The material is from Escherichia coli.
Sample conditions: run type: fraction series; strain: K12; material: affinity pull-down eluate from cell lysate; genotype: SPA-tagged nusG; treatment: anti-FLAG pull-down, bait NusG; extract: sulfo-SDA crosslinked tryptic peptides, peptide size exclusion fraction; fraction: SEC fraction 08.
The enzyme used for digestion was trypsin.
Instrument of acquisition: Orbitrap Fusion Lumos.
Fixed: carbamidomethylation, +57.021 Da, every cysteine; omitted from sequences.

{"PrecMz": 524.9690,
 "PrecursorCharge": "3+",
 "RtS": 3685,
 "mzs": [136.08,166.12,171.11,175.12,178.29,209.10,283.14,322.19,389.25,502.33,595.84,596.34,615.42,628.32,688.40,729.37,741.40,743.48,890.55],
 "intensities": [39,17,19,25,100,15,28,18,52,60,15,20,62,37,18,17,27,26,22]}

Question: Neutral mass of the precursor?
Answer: Multiplying (m/z − 1.00728) by 3 gives a neutral mass of 1571.885 Da.

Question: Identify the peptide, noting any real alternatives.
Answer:
  TPLAHYFQLLLTR: 99%

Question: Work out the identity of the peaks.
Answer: [(175.12, "y1+"), (389.25, "y3+"), (502.33, "y4+"), (615.42, "y5+"), (743.48, "y6+"), (890.55, "y7+"), (595.84, "y9++"), (171.11, "a2+"), (209.10, "int AH"), (322.19, "int LAH"), (729.37, "int PLAHYF"), (136.08, "immonium Y"), (596.34, "y9++ isotope")]

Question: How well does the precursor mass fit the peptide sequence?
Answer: The deviation from the calculated m/z of 524.9681 is +1.8 ppm.

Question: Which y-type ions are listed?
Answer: y1, y3, y4, y5, y6, y7 and y9.

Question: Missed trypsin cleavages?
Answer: None were missed.

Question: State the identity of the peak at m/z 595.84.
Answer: mz=595.84; ion=y9++; description=the last 9 residues (HYFQLLLTR), charge 2+